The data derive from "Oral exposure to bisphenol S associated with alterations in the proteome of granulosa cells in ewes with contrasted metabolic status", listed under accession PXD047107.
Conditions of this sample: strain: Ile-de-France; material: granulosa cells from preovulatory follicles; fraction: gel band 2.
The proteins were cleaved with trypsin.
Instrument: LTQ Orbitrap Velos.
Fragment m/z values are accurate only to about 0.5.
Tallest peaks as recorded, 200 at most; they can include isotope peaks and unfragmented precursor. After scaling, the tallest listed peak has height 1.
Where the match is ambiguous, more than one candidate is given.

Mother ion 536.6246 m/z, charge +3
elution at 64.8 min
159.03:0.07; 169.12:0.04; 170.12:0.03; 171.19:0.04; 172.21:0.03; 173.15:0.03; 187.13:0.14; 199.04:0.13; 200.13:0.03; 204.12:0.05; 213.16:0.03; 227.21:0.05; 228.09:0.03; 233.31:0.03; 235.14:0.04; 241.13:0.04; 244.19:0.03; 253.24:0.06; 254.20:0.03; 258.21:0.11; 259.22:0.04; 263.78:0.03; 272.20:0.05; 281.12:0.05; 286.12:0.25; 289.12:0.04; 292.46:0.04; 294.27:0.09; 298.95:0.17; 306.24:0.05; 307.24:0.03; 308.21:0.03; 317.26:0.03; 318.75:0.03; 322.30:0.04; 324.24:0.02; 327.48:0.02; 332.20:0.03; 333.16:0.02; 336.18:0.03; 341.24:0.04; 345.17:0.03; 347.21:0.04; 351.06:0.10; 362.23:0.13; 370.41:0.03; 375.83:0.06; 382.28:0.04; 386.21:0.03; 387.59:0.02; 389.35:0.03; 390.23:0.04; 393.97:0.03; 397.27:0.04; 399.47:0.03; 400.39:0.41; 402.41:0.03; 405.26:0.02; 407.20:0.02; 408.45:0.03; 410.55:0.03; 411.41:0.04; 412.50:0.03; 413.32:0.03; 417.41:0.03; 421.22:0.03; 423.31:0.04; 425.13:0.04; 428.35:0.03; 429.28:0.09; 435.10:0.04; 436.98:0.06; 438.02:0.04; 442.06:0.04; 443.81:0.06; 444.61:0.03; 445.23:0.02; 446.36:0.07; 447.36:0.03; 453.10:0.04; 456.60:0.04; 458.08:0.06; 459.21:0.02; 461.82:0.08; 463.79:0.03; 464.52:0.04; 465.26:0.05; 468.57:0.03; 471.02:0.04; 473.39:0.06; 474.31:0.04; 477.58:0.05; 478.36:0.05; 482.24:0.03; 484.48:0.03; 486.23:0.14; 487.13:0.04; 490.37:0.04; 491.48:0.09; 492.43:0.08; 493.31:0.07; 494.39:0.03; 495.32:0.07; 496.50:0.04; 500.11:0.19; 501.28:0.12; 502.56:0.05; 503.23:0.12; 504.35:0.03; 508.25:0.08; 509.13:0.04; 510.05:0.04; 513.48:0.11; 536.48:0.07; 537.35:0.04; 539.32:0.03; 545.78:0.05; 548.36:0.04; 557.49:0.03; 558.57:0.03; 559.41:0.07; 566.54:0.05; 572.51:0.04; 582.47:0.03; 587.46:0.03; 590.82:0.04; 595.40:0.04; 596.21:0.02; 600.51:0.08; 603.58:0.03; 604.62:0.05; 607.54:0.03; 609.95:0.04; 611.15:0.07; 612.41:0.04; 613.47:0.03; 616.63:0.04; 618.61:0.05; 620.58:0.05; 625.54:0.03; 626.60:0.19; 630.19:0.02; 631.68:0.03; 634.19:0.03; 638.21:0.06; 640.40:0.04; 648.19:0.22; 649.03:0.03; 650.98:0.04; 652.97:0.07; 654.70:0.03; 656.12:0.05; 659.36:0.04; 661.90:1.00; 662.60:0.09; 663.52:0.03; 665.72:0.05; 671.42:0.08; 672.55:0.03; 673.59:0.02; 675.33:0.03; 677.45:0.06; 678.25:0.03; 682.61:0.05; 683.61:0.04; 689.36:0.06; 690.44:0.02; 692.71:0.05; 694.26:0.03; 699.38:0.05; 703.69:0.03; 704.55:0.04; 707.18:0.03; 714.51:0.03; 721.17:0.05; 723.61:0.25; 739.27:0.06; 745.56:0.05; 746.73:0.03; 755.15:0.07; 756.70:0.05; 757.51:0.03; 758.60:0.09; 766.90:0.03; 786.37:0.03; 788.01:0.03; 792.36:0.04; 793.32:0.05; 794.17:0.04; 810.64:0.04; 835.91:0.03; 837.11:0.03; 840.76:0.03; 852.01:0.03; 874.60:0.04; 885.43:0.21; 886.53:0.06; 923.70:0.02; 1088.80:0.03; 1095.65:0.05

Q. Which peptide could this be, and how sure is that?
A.
1) VWPHSDYPLIPVGK	99%

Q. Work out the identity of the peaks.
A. 187.13 [y2-NH3+]; 258.21 [a2+]; 286.12 [b2+]; 400.39 [y4+]; 513.48 [y5+]; 626.60 [y6+]; 661.90 [y12++]; 723.61 [y7+]; 885.43 [b7+]; 886.53 [b7+ 13C]; 1095.65 [b9+]

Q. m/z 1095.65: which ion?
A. m/z 1095.65 represents b9+, namely the first 9 residues (VWPHSDYPL), charge 1+.

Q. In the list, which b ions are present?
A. b2, b7 and b9.

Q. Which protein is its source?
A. Catalase (CAT, A0AC11BJQ6), residues 302 to 315.

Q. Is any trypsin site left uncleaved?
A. Missed cleavages: none.